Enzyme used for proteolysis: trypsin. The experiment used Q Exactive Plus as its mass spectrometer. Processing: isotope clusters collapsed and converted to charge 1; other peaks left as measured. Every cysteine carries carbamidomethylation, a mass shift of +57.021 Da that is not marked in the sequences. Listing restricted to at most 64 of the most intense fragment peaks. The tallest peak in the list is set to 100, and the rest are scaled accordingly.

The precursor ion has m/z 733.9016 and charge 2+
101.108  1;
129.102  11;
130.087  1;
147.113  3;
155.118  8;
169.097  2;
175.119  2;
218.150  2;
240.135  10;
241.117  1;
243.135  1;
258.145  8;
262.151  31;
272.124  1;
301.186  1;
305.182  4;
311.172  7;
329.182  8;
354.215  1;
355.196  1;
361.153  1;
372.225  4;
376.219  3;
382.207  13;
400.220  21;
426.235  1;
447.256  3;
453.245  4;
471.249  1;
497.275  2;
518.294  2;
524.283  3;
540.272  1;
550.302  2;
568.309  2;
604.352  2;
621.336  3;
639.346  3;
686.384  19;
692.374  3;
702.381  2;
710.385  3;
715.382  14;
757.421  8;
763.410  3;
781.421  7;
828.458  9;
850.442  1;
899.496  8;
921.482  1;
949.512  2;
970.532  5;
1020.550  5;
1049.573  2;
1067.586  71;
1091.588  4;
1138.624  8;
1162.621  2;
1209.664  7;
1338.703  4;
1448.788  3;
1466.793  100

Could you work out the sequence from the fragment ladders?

A precursor at m/z 733.9016 with charge 2+ means a neutral mass of 1465.789 Da.

y ladder as read from the C-terminus, with water plus a proton (19.018) as the base:
y1 147.113: +128.095 = K
y2 218.150: +71.037 = A
y3 305.182: +87.032 = S
y4 376.219: +71.037 = A
y5 447.256: +71.037 = A
y6 518.294: +71.038 = A
y8 686.384: +168.090 = a gap (could be A + P, in either order)
y9 757.421: +71.037 = A
y10 828.458: +71.037 = A
y11 899.496: +71.038 = A
y12 970.532: +71.036 = A
y13 1067.586: +97.054 = P
y14 1138.624: +71.038 = A
y15 1209.664: +71.040 = A
y16 1338.703: +129.039 = E
MH+ - last y ion: 128.09 = K

b series, read from the N-terminus, beginning at a proton (1.007):
b2 258.145: +257.138 = a gap (could be E + K, or R + T, in either order)
b3 329.182: +71.037 = A
b4 400.220: +71.038 = A
b5 497.275: +97.055 = P
b6 568.309: +71.034 = A
b7 639.346: +71.037 = A
b8 710.385: +71.039 = A
b9 781.421: +71.036 = A
b11 949.512: +168.091 = a gap (could be A + P, in either order)
b12 1020.550: +71.038 = A
b13 1091.588: +71.038 = A
b14 1162.621: +71.033 = A
Spacing between the final b ion and MH+ minus water: 286.16 = a stretch that the mass alone does not identify

Sequence with mass gaps: KEAAPAAAA[168.091]AAASAK.

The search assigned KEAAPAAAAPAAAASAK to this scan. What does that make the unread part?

Gap 168.091 -> PA (168.090)
Calculated mass 1465.789 Da; observed 1465.789 Da.

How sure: 0.99
Explained peaks:
- a1, 101.11
- y1-H2O, 129.10
- y1-NH3, 130.09
- y1, 147.11
- int AP, 169.10
- y2, 218.15
- b2-H2O, 240.14
- b2-NH3, 241.12
- b2, 258.15
- int EAA, 272.12
- a3, 301.19
- y3, 305.18
- b3-H2O, 311.17
- b3, 329.18
- a4, 372.23
- y4, 376.22
- b4-H2O, 382.21
- b4, 400.22
- y5, 447.26
- b5, 497.28
- y6, 518.29
- b6-H2O, 550.30
- b6, 568.31
- b7-H2O, 621.34
- b7, 639.35
- y8, 686.38
- b8-H2O, 692.37
- b8, 710.39
- y9, 757.42
- b9-H2O, 763.41
- b9, 781.42
- y10, 828.46
- y11, 899.50
- b11, 949.51
- y12, 970.53
- b12, 1020.55
- y13-H2O, 1049.57
- y13, 1067.59
- b13, 1091.59
- y14, 1138.62
- b14, 1162.62
- y15, 1209.66
- y16, 1338.70
- prec, 1466.79